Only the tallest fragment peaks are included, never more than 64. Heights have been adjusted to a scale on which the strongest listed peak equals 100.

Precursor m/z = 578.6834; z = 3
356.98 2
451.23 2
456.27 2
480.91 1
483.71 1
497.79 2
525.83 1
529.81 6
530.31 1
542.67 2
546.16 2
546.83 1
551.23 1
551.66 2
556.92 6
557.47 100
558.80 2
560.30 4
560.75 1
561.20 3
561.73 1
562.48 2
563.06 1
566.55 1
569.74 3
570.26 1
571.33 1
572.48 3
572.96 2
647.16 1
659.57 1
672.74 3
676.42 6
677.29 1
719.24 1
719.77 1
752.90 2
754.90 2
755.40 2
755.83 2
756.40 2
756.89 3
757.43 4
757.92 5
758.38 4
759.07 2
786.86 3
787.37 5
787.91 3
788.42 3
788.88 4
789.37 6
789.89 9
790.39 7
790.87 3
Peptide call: (+304.21)-K(+304.21)SSM(+15.99)PQK(+304.21), probability 0.90
PTMs: a TMTpro tag on the N-terminus, a TMTpro tag on K1, oxidation on M4 and a TMTpro tag on K7
Calculated mass: 1733.0327 Da
Mass error: -2.5 ppm
Cleavages seen: 2 of 6
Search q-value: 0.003
Neutral mass: 1733.028 Da
Peak assignments:
ion	m/z
y1	451.23
y3	676.42
y3 isotope	677.29

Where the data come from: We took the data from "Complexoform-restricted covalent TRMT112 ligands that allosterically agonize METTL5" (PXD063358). This one is from Homo sapiens. Sample conditions: strain: Ramos; material: cells; extract: streptavidin enrichment of probe-labelled proteins (protein-directed ABPP); method: TMT multiplex, MS3, Orbitrap; multiplexed conditions: DMSO or competitors FWG-1A, FWG-1B, FWG-2A, FWG-2B (50 µM, 3 h) followed by alkyne probes FWG-3A, FWG-3B, FWG-4A, FWG-4B (10 µM, 1 h); fraction: 09. Protease for the digest: trypsin. For these spectra the fragmentation method was CID. Fragments were measured at unit resolution, so match them within 0.5 m/z.